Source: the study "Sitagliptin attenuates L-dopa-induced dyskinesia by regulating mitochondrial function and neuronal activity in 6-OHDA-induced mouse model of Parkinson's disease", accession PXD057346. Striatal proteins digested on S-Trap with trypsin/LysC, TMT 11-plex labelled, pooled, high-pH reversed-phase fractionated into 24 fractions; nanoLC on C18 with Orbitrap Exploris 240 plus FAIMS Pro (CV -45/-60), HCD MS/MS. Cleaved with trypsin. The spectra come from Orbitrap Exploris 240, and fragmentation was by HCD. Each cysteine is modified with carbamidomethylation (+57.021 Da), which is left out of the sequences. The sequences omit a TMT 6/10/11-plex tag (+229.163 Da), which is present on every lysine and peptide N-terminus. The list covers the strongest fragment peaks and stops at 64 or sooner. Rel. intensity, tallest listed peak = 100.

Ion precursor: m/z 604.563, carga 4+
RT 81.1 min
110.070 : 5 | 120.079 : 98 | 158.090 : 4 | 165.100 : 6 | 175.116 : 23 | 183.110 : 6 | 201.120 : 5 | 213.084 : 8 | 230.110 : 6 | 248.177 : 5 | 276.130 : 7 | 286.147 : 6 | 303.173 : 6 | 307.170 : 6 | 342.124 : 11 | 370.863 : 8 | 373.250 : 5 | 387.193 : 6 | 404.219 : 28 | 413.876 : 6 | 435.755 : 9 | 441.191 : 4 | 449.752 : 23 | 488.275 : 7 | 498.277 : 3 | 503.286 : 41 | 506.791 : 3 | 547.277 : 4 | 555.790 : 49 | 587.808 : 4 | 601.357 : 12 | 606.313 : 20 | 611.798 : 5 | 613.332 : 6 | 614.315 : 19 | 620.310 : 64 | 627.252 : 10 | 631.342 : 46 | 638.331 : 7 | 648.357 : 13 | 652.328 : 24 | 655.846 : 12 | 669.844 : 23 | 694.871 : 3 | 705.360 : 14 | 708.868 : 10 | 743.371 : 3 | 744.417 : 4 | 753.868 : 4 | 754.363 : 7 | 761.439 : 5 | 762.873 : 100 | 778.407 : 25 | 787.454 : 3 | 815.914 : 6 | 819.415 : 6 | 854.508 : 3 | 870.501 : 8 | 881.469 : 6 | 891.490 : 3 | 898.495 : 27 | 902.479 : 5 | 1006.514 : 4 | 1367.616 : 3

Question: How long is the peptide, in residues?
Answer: Residues: 18.

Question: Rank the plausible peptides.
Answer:
1. FRDLHPDEVADLFQVTQR (prob. 0.99)

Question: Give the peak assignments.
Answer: 762.87: b11²⁺; 120.08: imm(F); 620.31: b8²⁺; 555.79: b7²⁺; 631.34: y5; 503.29: y4; 404.22: y3; 898.50: b5; 778.41: y6; 449.75: b5²⁺; 175.12: y1; 669.84: b9²⁺; 614.32: y5-NH3; 705.36: b10²⁺; 648.36: b3; 342.12: int(PDE); 627.25: int(PDEVAD); 870.50: a5; 213.08: int(PD); 370.86: b7³⁺; 276.13: int(FQ); 754.36: b11-NH3²⁺; 286.15: y2-NH3; 413.88: b8³⁺; 881.47: b5-NH3; 303.17: y2; 613.33: y5-H2O; 387.19: y3-NH3; 819.42: b12²⁺; 230.11: int(TQ); 307.17: y5-H2O²⁺; 183.11: int(VT-H2O); 110.07: imm(H); 611.80: b8-NH3²⁺; 201.12: int(VT); 761.44: b4; 441.19: int(PDEV); 744.42: b4-NH3; 158.09: y1-NH3; 753.87: b11-H2O²⁺; 547.28: b7-NH3²⁺; 1006.51: y8; 498.28: b6²⁺; 891.49: y7

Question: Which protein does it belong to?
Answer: Bis(5'-adenosyl)-triphosphatase (Fhit, O89106), residues 47 to 64.